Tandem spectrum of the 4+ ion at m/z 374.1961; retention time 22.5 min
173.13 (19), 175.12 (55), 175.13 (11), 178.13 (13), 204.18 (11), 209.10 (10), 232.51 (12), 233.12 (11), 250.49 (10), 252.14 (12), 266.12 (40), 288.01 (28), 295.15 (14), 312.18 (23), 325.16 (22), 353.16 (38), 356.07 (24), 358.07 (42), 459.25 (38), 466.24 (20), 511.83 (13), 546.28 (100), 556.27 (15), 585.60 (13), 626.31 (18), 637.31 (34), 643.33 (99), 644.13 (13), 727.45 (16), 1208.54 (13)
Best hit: LSGAHIGNTPSFHR, strong
Molecular formula: C65H100N22O19
Calculated mass: 1492.7535 Da
Error: +1.2 ppm
Share of listed intensity explained: 60%
Backbone bonds with an ion: 6 of 13
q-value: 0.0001
Species: Saccharomyces cerevisiae
Stretches of unproven order: L1-H5, I6-T9
Labelled peaks: 173.13: a2; 175.12: y1; 209.10: internal-AH; 266.12: internal-GAH; 295.15: y2-NH3; 312.18: y2; 353.16: internal-SGAH; 459.25: y3; 466.24: b5; 546.28: y4; 626.31: y5-NH3; 643.33: y5

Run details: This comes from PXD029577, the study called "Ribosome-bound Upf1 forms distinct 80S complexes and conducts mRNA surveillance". Sampled organism(s): Saccharomyces cerevisiae. Recorded for this sample: method: Orbitrap Fusion Lumos, C-terminal FLAG tag dataset. The peptides come from proteins digested with trypsin.